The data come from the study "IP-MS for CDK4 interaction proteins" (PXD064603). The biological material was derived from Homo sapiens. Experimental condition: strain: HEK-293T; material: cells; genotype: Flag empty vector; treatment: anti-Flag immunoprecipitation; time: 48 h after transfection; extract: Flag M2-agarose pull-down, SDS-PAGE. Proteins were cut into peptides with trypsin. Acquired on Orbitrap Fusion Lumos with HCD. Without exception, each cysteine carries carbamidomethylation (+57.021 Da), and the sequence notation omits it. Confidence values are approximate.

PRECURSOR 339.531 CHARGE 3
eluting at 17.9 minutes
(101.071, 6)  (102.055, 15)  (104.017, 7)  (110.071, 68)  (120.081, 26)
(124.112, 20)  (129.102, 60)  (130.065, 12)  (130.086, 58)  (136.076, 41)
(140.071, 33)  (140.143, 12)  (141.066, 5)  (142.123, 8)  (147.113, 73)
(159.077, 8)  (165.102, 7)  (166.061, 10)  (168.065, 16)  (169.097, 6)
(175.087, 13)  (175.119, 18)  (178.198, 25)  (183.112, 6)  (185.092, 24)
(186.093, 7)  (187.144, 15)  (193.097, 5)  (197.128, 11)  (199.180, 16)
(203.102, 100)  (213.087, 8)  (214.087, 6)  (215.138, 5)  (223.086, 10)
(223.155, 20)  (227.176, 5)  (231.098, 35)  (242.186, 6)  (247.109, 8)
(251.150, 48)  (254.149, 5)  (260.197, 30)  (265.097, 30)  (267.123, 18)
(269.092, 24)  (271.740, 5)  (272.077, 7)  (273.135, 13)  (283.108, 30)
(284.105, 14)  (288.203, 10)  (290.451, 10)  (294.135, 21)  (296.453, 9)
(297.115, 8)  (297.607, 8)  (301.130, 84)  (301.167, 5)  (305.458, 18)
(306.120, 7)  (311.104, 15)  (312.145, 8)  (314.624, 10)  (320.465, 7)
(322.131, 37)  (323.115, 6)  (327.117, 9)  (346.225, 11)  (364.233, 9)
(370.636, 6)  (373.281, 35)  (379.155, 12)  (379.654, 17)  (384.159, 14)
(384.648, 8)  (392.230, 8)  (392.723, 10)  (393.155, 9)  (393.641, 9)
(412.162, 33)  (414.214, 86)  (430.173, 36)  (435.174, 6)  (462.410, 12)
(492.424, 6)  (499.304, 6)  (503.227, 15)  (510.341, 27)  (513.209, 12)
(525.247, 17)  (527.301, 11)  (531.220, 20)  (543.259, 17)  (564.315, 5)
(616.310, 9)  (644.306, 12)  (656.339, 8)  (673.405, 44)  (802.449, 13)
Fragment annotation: 102.055 E immonium, 110.071 H immonium, 129.102 y1-H2O+, 130.086 y1-NH3+, 136.076 Y immonium, 147.113 y1+, 187.144 y3++, 197.128 b2-H2O+, 215.138 b2+, 242.186 y2-H2O+, 260.197 y2+, 364.233 int. HLL, 373.281 y3+, 392.723 y6-H2O++, 412.162 int. EYH-H2O, 414.214 int. YHL, 430.173 int. EYH, 510.341 y4+, 527.301 int. YHLL, 531.220 int. TEYH, 543.259 int. EYHL, 616.310 a5+, 644.306 b5+, 673.405 y5+, 802.449 y6+
Candidates:
- ITEYHLLK [99%]
Formula: C48H77N11O13 | Theoretical neutral mass: 1015.5702 Da | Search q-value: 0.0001 | Protein: Probable RNA-binding protein 18 (RBM18, Q96H35) | Organism: Homo sapiens